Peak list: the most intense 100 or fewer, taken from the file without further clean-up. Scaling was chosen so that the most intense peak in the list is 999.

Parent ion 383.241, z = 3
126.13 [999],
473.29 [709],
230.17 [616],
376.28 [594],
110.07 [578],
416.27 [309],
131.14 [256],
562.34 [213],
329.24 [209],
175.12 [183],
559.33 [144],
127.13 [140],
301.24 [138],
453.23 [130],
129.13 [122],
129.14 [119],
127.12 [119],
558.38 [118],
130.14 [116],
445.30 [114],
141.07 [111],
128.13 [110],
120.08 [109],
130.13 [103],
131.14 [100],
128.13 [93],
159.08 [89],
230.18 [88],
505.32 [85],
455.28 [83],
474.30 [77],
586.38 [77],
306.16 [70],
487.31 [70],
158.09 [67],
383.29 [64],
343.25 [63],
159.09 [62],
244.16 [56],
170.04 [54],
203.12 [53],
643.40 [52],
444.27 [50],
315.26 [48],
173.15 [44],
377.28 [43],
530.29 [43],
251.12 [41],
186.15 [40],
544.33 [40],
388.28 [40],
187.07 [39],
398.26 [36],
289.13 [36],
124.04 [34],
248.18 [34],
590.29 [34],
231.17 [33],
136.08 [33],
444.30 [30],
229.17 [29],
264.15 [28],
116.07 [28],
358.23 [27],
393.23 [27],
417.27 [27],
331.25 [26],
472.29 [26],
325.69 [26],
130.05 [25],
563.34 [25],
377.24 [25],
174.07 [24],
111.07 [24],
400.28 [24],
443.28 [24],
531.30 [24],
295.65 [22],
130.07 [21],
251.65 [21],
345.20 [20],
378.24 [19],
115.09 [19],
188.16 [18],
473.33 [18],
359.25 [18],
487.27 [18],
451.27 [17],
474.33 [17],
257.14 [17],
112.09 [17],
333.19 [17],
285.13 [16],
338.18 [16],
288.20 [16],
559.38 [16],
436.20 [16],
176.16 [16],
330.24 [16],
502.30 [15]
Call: [+229.1629]-VSGLGEK[+229.1629] (near certain, 98%)
Modified residues: a TMT 6/10/11-plex tag on the N-terminus and a TMT 6/10/11-plex tag on K7; Chemical formula: C45[13C]8H92N10[15N]2O15; Calculated monoisotopic mass: 1146.7014 Da; Share of listed intensity explained: 68%; Bonds covered: 6 of 6; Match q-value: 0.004; Taxon: Homo sapiens; Stretches of unproven order: none
Identified fragments: 126.13 -> tag reporter | 127.12 -> tag reporter | 127.13 -> tag reporter | 128.13 -> tag reporter | 128.13 -> tag reporter | 129.13 -> tag reporter | 129.14 -> tag reporter | 130.13 -> tag reporter | 130.14 -> tag reporter | 131.14 -> tag reporter | 131.14 -> tag reporter | 159.08 -> internal GE-CO | 187.07 -> internal GE | 230.17 -> whole tag | 231.17 -> whole tag iso1 | 244.16 -> y2-H2O²⁺ | 301.24 -> a1 | 329.24 -> b1 | 330.24 -> b1 iso1 | 359.25 -> y1-NH3 | 376.28 -> y1 | 377.24 -> p-H2O³⁺ | 377.28 -> y1 iso1 | 388.28 -> a2 | 398.26 -> b2-H2O | 416.27 -> b2 | 417.27 -> b2 iso1 | 445.30 -> a3 | 455.28 -> b3-H2O | 473.29 -> b3 | 474.30 -> b3 iso1 | 487.31 -> y2-H2O | 505.32 -> y2 | 544.33 -> y3-H2O | 558.38 -> a4 | 559.38 -> a4 iso1 | 562.34 -> y3 | 563.34 -> y3 iso1 | 586.38 -> b4 | 643.40 -> b5

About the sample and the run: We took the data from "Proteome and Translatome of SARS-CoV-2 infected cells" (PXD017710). Sample: Homo sapiens. Sample conditions: run type: fraction series; material: cells; fraction: 5. Digestion enzyme: trypsin. Instrument and fragmentation method: Q Exactive HF, HCD.